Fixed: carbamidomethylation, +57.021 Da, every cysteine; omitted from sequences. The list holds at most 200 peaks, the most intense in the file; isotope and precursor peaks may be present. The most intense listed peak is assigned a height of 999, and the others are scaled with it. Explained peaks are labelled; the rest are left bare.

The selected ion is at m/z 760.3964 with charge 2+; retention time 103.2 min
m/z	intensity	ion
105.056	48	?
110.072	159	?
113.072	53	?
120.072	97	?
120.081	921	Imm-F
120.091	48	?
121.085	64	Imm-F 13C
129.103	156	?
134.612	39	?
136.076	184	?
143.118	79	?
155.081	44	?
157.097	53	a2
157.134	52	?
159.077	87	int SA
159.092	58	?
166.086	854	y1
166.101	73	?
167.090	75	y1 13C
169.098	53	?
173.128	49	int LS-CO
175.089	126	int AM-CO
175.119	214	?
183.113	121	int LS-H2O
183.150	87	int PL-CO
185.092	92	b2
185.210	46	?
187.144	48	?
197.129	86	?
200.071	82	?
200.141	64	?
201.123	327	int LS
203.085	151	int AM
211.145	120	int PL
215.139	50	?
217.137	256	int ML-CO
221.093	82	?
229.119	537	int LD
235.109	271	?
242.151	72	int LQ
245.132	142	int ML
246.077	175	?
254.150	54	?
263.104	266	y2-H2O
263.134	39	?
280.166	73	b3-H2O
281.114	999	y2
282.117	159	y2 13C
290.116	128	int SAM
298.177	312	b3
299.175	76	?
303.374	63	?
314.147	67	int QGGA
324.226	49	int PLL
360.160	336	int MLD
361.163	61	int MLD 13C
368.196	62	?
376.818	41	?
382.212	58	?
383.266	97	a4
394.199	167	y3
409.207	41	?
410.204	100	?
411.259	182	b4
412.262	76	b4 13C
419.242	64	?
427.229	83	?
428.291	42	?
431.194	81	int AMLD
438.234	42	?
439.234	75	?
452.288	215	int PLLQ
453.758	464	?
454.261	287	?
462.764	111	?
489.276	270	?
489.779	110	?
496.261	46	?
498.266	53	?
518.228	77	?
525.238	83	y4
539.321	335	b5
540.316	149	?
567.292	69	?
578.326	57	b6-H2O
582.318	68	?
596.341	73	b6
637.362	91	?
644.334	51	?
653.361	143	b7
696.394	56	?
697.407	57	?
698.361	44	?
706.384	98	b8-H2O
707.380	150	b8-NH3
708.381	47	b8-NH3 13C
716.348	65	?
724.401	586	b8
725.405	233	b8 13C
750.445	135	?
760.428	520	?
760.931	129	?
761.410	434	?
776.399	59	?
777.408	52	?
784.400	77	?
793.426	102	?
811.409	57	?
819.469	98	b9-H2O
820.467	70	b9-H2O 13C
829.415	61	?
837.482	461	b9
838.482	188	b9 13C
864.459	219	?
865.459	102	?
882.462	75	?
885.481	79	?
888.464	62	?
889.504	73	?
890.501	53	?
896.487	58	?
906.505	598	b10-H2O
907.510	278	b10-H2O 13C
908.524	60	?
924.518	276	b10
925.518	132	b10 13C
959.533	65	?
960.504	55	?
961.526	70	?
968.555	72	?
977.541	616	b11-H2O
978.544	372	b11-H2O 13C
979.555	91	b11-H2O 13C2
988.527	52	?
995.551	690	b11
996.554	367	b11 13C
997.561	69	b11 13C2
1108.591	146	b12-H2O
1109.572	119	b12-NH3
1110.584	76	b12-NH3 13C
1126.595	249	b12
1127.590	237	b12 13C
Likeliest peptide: SPLLQGGALSAMLDF (prob. 0.99)
Modifications: none
Calculated mass: 1518.7752 Da
Mass error: +2.0 ppm
Backbone bonds with an ion: 13 of 14
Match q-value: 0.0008
Protein match: Cullin-associated NEDD8-dissociated protein 1 (CAND1, Q86VP6)
Location: 744-758
Neutral mass: 1518.778 Da

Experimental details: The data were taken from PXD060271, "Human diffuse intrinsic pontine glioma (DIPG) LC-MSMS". Taxonomy: Homo sapiens. Experimental condition: material: cells; extract: anti-Flag immunoprecipitation. Proteins were cut into peptides with trypsin. Mass spectrometer: Q Exactive HF. Fragmentation method: HCD.